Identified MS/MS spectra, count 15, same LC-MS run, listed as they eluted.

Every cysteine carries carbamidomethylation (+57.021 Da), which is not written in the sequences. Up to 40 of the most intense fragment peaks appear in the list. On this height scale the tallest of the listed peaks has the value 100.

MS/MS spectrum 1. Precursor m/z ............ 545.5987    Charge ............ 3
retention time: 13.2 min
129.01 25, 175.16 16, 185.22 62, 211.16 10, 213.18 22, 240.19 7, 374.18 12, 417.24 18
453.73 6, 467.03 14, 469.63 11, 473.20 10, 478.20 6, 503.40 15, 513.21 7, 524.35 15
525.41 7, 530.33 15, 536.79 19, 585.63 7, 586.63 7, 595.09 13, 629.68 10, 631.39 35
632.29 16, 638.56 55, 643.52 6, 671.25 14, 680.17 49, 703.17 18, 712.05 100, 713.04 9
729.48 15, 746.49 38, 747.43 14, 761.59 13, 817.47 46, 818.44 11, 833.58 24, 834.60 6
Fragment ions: 175.16 y1 | 185.22 a2 | 213.18 b2 | 374.18 y3 | 473.20 y9(2+) | 503.40 y4 | 530.33 y10(2+) | 595.09 y11(2+) | 631.39 y6 | 632.29 y6 isotope | 638.56 y12(2+) | 712.05 y13(2+) | 746.49 y7 | 747.43 y7 isotope | 761.59 y14(2+) | 817.47 y8
ID: LVM[Oxidation]SENKADGAEQAR
Estimated probability: 99%
Matched intensity: 60%; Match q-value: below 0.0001; Measured neutral mass: 1633.774 Da

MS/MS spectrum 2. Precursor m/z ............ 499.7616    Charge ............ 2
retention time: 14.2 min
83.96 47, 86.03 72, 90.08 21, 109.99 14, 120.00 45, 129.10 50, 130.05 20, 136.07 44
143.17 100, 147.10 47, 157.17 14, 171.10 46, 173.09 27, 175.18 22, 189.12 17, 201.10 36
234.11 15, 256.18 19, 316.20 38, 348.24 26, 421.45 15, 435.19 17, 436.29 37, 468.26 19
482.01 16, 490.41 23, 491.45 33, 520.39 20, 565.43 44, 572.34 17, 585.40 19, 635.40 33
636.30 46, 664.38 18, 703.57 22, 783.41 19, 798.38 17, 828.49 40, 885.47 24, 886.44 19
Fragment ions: 90.08 y1 | 129.10 y2-18 | 136.07 Y immonium | 143.17 a2 | 147.10 y2 | 171.10 b2 | 234.11 y3 | 436.29 y5 | 664.38 b6 | 828.49 y8
ID: AVTKYTTSGA
Estimated probability: 99%
Matched intensity: 34%; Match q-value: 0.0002; Measured neutral mass: 997.509 Da

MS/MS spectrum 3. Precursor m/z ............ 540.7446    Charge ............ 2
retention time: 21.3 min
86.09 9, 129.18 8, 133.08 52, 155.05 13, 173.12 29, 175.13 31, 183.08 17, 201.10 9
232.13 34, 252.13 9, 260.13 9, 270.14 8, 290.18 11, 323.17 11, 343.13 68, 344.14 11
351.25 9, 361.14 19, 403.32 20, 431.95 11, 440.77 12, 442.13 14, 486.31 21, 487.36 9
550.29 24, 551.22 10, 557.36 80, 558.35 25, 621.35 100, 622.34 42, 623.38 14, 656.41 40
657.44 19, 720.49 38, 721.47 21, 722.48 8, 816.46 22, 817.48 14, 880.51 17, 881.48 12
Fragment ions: 86.09 L/I immonium | 173.12 a2 | 175.13 y1 | 183.08 b2-18 | 201.10 b2 | 290.18 y2 | 343.13 b3-18 | 361.14 b3 | 403.32 y3 | 440.77 y7(2+) | 442.13 b4-18 | 550.29 y4 | 551.22 y4 isotope | 621.35 y5 | 622.34 y5 isotope | 720.49 y6 | 721.47 y6 isotope | 880.51 y7 | 881.48 y7 isotope
ID: EACVAM[Oxidation]LDR
Estimated probability: 99%
Matched intensity: 54%; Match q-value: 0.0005; Measured neutral mass: 1079.475 Da

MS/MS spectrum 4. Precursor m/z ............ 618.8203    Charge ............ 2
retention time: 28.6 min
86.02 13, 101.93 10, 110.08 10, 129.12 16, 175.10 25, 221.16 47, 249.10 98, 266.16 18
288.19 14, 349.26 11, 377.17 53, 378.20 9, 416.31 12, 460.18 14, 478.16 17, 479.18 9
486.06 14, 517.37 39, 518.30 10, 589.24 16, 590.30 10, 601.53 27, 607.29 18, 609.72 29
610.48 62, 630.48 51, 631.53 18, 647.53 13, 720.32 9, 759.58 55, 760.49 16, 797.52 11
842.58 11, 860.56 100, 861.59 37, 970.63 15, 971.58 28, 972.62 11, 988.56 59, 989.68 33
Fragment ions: 86.02 L/I immonium | 110.08 H immonium | 175.10 y1 | 221.16 a2 | 249.10 b2 | 288.19 y2 | 349.26 a3 | 377.17 b3 | 378.20 b3 isotope | 416.31 y3 | 460.18 b4-18 | 478.16 b4 | 517.37 y4 | 518.30 y4 isotope | 589.24 b5-18 | 607.29 b5 | 609.72 p-18(2+) | 630.48 y5 | 631.53 y5 isotope | 720.32 b6 | 759.58 y6 | 760.49 y6 isotope | 842.58 y7-18 | 860.56 y7 | 861.59 y7 isotope | 970.63 y8-18 | 971.58 y8-17 | 972.62 y8-17 isotope | 988.56 y8 | 989.68 y8 isotope
ID: [Gln->pyro-Glu]-QHQTELTQIR
Estimated probability: 99%
Matched intensity: 82%; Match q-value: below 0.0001; Measured neutral mass: 1235.626 Da

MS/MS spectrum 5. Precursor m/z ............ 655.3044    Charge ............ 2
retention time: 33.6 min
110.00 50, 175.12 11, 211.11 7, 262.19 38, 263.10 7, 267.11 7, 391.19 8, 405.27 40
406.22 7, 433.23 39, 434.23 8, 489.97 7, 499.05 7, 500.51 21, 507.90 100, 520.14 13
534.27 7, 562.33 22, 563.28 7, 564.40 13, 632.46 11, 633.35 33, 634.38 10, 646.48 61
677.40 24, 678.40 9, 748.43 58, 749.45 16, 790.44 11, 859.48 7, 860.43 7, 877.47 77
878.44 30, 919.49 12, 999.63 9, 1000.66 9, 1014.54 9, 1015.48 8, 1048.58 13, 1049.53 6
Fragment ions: 110.00 H immonium | 175.12 y1 | 262.19 y2 | 391.19 y3 | 405.27 a4 | 433.23 b4 | 434.23 b4 isotope | 507.90 y8(2+) | 520.14 y4 | 534.27 a5 | 562.33 b5 | 563.28 b5 isotope | 564.40 y9(2+) | 633.35 y5 | 634.38 y5 isotope | 646.48 p-18(2+) | 677.40 b6 | 678.40 b6 isotope | 748.43 y6 | 749.45 y6 isotope | 790.44 b7 | 859.48 y7-18 | 860.43 y7-17 | 877.47 y7 | 878.44 y7 isotope | 919.49 b8 | 1014.54 y8 | 1048.58 b9 | 1049.53 b9 isotope
ID: [Gln->pyro-Glu]-QALHEDLEESR
Estimated probability: 99%
Matched intensity: 88%; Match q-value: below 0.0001; Measured neutral mass: 1308.594 Da

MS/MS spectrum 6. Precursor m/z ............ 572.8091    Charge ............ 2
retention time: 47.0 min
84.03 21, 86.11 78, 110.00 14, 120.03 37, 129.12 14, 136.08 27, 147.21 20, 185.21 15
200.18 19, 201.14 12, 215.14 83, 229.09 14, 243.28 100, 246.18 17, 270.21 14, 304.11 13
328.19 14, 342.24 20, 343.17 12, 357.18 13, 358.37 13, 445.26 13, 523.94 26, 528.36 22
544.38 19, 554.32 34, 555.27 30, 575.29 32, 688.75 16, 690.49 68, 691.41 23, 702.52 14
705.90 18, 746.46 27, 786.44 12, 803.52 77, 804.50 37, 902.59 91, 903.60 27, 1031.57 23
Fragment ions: 129.12 y1-18 | 147.21 y1 | 215.14 a2 | 243.28 b2 | 246.18 y2 | 342.24 b3 | 575.29 y5 | 690.49 y6 | 691.41 y6 isotope | 786.44 y7-17 | 803.52 y7 | 804.50 y7 isotope | 902.59 y8 | 903.60 y8 isotope | 1031.57 y9
ID: LEVIDAEEVK
Estimated probability: 99%
Matched intensity: 55%; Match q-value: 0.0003; Measured neutral mass: 1143.604 Da

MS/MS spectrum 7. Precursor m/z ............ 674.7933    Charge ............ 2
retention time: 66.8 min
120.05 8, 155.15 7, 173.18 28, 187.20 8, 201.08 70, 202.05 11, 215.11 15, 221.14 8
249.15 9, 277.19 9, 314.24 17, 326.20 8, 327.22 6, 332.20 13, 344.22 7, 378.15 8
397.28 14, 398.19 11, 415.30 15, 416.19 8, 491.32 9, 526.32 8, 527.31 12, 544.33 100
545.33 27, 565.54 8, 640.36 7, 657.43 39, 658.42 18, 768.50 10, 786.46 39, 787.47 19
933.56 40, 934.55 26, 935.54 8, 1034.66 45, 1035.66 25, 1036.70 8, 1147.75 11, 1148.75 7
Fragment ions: 173.18 a2 | 201.08 b2 | 933.56 y8 | 934.55 y8 isotope | 1034.66 y9 | 1035.66 y9 isotope
ID: EANTSM[Oxidation]QASHEK
Estimated probability: 85%
Matched intensity: 31%; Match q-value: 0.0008; Measured neutral mass: 1347.572 Da

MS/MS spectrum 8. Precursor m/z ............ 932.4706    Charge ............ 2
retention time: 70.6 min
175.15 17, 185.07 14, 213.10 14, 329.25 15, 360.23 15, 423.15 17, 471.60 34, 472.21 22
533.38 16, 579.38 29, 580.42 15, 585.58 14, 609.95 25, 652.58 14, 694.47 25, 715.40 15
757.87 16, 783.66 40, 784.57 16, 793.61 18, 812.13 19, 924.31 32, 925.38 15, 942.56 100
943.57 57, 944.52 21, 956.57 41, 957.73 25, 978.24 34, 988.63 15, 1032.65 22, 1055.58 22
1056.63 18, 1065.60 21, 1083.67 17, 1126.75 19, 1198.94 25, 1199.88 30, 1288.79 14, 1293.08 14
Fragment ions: 175.15 y1 | 579.38 y5 | 580.42 y5 isotope | 694.47 y6 | 783.66 y16(2+) | 793.61 y7 | 812.13 y17(2+) | 956.57 y8 | 957.73 y8 isotope | 1055.58 y9 | 1056.63 y9 isotope | 1126.75 y10
ID: GLAGPGGGGNAVYVDASFVR
Estimated probability: 90%
Matched intensity: 30%; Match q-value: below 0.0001; Measured neutral mass: 1862.927 Da

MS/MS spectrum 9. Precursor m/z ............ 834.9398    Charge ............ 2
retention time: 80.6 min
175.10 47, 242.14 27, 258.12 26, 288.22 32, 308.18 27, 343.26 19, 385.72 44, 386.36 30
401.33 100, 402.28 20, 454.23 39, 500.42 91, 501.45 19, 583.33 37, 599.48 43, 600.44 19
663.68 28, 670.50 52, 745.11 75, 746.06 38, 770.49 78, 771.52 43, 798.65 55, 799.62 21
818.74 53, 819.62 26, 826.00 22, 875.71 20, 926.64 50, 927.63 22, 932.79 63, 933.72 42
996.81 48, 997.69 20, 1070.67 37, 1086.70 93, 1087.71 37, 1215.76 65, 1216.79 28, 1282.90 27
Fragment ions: 175.10 y1 | 288.22 y2 | 308.18 b3-18 | 401.33 y3 | 402.28 y3 isotope | 454.23 b4 | 500.42 y4 | 501.45 y4 isotope | 583.33 b5 | 599.48 y5 | 600.44 y5 isotope | 663.68 y11-18(2+) | 670.50 y6 | 798.65 y7 | 799.62 y7 isotope | 826.00 p-18(2+) | 926.64 y8 | 927.63 y8 isotope | 1086.70 y9 | 1087.71 y9 isotope | 1215.76 y10 | 1216.79 y10 isotope
ID: [Gln->pyro-Glu]-QTLQECQQAVVLLR
Estimated probability: 99%
Matched intensity: 57%; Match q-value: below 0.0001; Measured neutral mass: 1667.865 Da

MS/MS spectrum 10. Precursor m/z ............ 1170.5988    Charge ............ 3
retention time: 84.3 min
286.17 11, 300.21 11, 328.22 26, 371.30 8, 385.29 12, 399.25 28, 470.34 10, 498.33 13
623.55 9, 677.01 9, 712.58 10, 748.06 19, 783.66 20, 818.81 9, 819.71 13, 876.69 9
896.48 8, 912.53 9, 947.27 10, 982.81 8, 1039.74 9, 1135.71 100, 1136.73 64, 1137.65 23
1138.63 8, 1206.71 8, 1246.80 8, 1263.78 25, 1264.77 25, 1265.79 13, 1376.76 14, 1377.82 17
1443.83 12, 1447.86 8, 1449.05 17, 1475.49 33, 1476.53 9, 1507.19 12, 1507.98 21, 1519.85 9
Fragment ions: 300.21 a3 | 328.22 b3 | 371.30 a4 | 399.25 b4 | 470.34 a5 | 498.33 b5 | 1135.71 y10 | 1136.73 y10 isotope | 1263.78 y11 | 1376.76 y12 | 1447.86 y13 | 1507.19 y28(2+)
ID: VLDAVPPSTHPM[Oxidation]TQLVM[Oxidation]AAAALQPTSELAQAYR
Estimated probability: 90%
Matched intensity: 46%; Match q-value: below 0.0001; Measured neutral mass: 3508.775 Da

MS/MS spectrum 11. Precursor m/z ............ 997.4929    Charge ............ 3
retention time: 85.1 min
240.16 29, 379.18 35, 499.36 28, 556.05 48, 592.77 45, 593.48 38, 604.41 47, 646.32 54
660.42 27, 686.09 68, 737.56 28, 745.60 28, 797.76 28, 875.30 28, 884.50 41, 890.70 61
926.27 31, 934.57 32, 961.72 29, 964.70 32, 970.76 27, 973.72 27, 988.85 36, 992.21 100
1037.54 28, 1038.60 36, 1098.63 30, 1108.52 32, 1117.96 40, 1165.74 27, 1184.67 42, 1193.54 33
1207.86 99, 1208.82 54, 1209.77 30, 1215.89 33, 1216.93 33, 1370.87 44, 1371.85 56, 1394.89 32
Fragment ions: 604.41 y11(2+) | 646.32 y6 | 686.09 y12(2+) | 745.60 y7 | 797.76 y15-18(2+) | 890.70 y17(2+) | 973.72 y9 | 1098.63 y21(2+) | 1193.54 b11-18 | 1207.86 y11 | 1208.82 y11 isotope | 1215.89 y23(2+) | 1216.93 b23(2+) | 1370.87 y12
ID: QPSTFSM[Oxidation]EEASPAAAVYPHDLVSLASLR
Estimated probability: 90%
Matched intensity: 40%; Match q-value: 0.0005; Measured neutral mass: 2989.457 Da

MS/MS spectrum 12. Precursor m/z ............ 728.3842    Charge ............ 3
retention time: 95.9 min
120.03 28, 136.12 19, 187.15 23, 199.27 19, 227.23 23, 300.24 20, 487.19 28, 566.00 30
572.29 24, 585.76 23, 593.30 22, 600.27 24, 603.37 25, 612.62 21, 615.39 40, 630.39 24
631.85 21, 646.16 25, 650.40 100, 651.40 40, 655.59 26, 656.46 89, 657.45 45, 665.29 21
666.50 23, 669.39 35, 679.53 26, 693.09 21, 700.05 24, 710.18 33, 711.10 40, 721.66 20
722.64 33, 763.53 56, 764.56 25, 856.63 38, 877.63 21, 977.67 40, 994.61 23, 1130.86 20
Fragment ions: 120.03 F immonium | 136.12 Y immonium | 187.15 y2-17 | 300.24 b3 | 593.30 y6 | 603.37 b6 | 650.40 y7 | 651.40 y7 isotope | 711.10 b13(2+) | 722.64 p-18(3+) | 763.53 y8 | 764.56 y8 isotope | 977.67 y10 | 994.61 b9
ID: LADVGFNYNVITILGSQSSGK
Estimated probability: 90%
Matched intensity: 40%; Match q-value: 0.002; Measured neutral mass: 2182.131 Da

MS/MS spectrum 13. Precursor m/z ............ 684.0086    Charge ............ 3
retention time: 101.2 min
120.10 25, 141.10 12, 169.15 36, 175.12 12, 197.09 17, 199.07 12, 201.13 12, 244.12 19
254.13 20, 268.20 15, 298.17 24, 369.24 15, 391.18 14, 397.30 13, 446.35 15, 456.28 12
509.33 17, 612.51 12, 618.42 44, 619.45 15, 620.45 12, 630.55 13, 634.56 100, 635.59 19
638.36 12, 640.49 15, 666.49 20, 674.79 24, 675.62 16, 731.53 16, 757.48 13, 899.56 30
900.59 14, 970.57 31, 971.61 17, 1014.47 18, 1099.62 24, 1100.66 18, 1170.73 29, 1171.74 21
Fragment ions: 120.10 F immonium | 175.12 y1 | 244.12 b3 | 391.18 b4 | 446.35 y4 | 618.42 y6 | 619.45 y6 isotope | 731.53 y7
ID: DGAFVTGLDAATEAITAAEAR
Estimated probability: 90%
Matched intensity: 19%; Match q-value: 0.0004; Measured neutral mass: 2049.004 Da

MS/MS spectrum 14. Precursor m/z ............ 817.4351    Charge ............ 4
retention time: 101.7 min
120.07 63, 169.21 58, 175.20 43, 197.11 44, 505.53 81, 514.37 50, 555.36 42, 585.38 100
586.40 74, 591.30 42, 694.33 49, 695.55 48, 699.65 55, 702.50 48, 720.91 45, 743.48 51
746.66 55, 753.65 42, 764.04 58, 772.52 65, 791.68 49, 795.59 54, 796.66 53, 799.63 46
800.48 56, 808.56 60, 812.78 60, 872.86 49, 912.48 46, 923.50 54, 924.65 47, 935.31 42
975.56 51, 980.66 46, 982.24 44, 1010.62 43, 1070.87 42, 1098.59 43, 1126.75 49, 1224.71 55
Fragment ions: 120.07 F immonium | 175.20 y1 | 514.37 b10(2+) | 585.38 y5 | 694.33 b7 | 743.48 y7 | 746.66 y14(2+) | 923.50 y18(2+) | 1070.87 y31(3+) or y21(2+) | 1126.75 b11
ID: GRQPIAAVFSVPVVPLGSSLFSENASAPSEPR
Estimated probability: 90%
Matched intensity: 26%; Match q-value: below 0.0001; Measured neutral mass: 3265.711 Da

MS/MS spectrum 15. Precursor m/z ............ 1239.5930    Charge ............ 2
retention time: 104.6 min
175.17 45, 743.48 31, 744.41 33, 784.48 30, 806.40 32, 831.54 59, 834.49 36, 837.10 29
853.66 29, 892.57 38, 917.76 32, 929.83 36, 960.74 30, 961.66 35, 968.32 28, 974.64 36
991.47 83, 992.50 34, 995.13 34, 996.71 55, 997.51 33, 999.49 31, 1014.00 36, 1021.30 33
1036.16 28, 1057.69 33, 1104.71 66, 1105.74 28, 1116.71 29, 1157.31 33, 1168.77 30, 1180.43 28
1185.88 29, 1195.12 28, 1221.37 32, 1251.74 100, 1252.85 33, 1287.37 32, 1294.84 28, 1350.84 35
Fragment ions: 175.17 y1 | 831.54 y7 | 991.47 y8 | 992.50 y8 isotope | 999.49 b10 | 1104.71 y9 | 1105.74 y9 isotope | 1251.74 y10 | 1252.85 y10 isotope | 1350.84 y11
ID: LSSSFSSSSEEVFLCPEAVFLR
Estimated probability: 90%
Matched intensity: 34%; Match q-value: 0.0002; Measured neutral mass: 2477.171 Da

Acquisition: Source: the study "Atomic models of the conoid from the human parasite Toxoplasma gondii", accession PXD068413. The specimen is from Toxoplasma gondii. The enzyme used for digestion was trypsin. Acquired on Orbitrap Eclipse. Fragment tolerance: 0.5 m/z.